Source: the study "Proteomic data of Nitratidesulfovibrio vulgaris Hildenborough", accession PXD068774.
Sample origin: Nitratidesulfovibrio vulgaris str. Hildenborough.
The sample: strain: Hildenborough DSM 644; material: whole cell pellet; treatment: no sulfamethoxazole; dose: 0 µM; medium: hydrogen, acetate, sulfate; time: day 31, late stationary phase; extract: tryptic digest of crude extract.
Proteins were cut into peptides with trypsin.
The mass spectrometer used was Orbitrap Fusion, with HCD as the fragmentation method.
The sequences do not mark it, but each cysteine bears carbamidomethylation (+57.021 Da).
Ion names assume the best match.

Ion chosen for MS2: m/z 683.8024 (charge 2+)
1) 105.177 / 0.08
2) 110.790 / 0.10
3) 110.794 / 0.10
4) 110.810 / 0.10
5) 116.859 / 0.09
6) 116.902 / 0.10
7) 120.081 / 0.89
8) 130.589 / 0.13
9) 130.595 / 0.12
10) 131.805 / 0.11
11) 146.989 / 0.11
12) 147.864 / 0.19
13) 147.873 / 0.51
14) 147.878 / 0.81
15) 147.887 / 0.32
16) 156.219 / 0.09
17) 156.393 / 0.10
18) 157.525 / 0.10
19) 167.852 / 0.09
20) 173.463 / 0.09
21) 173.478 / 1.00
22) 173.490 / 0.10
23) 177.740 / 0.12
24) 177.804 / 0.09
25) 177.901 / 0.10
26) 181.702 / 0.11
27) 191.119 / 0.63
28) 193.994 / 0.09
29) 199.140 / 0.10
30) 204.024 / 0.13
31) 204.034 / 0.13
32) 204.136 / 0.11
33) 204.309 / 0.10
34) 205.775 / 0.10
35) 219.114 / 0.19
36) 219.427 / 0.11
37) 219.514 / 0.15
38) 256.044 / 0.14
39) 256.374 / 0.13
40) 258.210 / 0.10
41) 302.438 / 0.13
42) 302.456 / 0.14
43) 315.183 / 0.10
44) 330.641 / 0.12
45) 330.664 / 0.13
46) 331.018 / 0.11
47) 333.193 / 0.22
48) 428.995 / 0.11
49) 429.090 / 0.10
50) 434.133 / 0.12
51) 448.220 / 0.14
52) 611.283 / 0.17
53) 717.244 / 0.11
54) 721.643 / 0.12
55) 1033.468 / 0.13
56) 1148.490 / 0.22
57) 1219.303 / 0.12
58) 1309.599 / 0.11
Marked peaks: 333.193 (y(2) +WK), 448.220 (y(3) +D), 611.283 (y(4) +Y), 1033.468 (y(8)), 1148.490 (y(9) +D), 219.114 (b(2) +AF), 315.183 (y(2)-18), 191.119 (a(2)), 120.081 (imm F)
Proposed peptide: AFDTGTYYDWK
Assignment confidence: 99%
Elemental formula: C65H83N13O20
Intensity explained: 26%
Protein: Tryptophanase (tnaA, Q729Z3)
Protein positions: 149-159
Organism: Nitratidesulfovibrio vulgaris
Precursor neutral mass: 1365.590 Da